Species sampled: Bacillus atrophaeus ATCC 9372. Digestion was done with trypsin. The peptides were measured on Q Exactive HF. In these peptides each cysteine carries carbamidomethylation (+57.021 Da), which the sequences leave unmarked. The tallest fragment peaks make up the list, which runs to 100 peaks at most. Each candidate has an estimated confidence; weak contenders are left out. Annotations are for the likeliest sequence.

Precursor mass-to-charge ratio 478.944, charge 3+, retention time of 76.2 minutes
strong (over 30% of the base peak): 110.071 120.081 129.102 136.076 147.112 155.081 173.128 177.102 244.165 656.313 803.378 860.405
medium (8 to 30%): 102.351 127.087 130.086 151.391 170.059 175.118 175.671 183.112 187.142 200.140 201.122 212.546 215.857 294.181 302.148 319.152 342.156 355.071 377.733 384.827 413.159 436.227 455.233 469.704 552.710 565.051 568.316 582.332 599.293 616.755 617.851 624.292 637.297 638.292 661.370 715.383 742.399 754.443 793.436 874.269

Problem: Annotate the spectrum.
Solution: {"y1 +K": 147.112, "y2 +F": 294.181, "y6": 793.436, "y9^2+ +KEI": 582.332, "y10^2+ +A": 617.851, "y11^2+ +S": 661.370, "b2 +LS": 201.122, "y1-H2O": 129.102, "y1-NH3": 130.086, "b2-H2O": 183.112, "a2": 173.128, "a3": 244.165, "imm F": 120.081}

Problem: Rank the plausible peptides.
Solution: LSAKEILEKEFK [99%]